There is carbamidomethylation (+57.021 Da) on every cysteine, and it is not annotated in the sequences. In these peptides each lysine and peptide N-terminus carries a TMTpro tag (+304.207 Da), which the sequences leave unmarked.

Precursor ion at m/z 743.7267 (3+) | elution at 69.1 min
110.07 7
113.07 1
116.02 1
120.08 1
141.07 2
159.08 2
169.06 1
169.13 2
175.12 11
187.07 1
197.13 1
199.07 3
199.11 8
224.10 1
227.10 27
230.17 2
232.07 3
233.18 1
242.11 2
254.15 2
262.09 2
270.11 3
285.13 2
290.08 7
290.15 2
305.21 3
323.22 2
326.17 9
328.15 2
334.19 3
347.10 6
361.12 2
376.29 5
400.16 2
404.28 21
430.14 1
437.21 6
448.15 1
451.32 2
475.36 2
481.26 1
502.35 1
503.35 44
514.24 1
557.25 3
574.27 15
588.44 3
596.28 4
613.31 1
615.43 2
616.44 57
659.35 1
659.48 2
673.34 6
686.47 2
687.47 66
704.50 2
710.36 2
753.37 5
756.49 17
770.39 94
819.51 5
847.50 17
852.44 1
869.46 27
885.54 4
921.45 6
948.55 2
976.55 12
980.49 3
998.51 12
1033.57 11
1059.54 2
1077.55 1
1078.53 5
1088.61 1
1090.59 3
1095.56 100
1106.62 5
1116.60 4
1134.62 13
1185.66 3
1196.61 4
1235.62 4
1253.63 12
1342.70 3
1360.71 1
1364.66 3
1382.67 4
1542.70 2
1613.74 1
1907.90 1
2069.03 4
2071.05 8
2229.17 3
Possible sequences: {"VVIACEGTPEVPVHFDR": "near certain"}
Mods: only the fixed ones; Molecular formula: C93[13C]7H158N24[15N]2O29S; Calculated mass: 2228.1584 Da; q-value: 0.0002; Source protein: Ribonuclease 4 (Rnase4, O55004); Location: 131-147; Protein's organism: Rattus norvegicus; Neutral mass: 2228.158 Da; Order not fixed by the main ion series: none
Interpreted peaks: Imm-H (110.07), Imm-F (120.08), internal GT-H2O (141.07), internal GT (159.08), internal EG-H2O (169.06), internal VP-CO (169.13), y1 (175.12), internal EG (187.07), internal VP (197.13), internal TP (199.11), internal PE (227.10), internal AC (232.07), internal CE-CO (262.09), internal HF (285.13), internal CE (290.08), y2 (290.15), cleaved tag (305.21), internal PEV (326.17), internal TPE (328.15), internal PVH (334.19), internal CEG (347.10), internal ACE (361.12), a1 (376.29), internal HFD (400.16), b1 (404.28), y3 (437.21), internal CEGT (448.15), a2 (475.36), internal PVHF (481.26), b2 (503.35), y4-NH3 (557.25), y4 (574.27), a3 (588.44), internal PVHFD (596.28), b3 (616.44), internal PEVPVH (659.35), a4 (659.48), y5 (673.34), b4 (687.47), y6-NH3 (753.37), y6 (770.39), a5 (819.51), b5 (847.50), y7-NH3 (852.44), y7 (869.46), a6 (948.55), b6 (976.55), y8-H2O (980.49), y8 (998.51), b7 (1033.57), y9-H2O (1077.55), y9-NH3 (1078.53), y9 (1095.56), a8 (1106.62), b8-H2O (1116.60), b8 (1134.62), y10 (1196.61), y11-H2O (1235.62), y11 (1253.63), b10-H2O (1342.70), b10 (1360.71), y12-H2O (1364.66), y12 (1382.67), y13 (1542.70), y14 (1613.74), precursor (2229.17)

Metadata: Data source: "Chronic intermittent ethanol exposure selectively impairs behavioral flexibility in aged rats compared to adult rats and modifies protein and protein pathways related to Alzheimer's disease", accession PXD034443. Sample: Rattus norvegicus. Digestion enzyme: trypsin. The instrument was Q Exactive HF.